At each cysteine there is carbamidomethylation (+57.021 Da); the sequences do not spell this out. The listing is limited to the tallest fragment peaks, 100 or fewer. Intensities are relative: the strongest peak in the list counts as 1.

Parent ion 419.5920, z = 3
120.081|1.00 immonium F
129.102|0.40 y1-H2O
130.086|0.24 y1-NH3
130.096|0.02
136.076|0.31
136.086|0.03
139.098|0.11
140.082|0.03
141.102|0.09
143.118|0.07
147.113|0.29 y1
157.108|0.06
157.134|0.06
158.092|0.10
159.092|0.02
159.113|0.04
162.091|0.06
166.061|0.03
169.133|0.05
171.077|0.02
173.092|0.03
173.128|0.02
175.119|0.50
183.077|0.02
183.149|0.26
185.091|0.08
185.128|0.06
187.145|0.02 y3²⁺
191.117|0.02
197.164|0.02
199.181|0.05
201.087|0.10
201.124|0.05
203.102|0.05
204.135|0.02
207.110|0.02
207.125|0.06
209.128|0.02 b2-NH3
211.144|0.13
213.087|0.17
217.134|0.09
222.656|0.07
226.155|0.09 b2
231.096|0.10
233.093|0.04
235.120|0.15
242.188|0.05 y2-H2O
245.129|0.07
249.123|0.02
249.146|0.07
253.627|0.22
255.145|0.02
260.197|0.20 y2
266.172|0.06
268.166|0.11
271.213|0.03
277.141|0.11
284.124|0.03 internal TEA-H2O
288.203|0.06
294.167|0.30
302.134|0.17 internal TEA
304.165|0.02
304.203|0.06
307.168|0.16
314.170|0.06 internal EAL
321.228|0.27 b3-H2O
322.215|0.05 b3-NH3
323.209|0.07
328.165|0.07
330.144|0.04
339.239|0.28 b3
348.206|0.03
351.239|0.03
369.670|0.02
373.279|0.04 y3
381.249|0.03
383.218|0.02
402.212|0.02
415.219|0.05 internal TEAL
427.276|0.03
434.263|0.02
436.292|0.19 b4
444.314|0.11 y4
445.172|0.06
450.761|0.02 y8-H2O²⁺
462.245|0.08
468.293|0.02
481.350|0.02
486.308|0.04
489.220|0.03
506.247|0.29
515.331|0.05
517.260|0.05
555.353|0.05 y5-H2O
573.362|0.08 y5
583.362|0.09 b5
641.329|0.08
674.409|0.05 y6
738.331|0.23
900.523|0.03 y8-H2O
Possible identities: {"KPLPFTEALIK": "near certain"}
PTMs: none | Theoretical neutral mass: 1255.7540 Da | Explained intensity: 40% | Bonds covered: 9 of 10 | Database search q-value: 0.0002 | Protein match: Signal peptide peptidase SppA (sppA, Q73QY7) | Residues: 553-563 | Organism: Treponema denticola | Observed mass: 1255.754 Da | Stretches of unproven order: K1-P2

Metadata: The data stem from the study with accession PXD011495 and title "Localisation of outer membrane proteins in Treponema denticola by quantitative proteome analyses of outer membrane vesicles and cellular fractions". Sampled organism(s): Treponema denticola ATCC 35405. Sample conditions: strain: ATCC 35405. Proteins were digested with trypsin. The measurements were made on Q Exactive.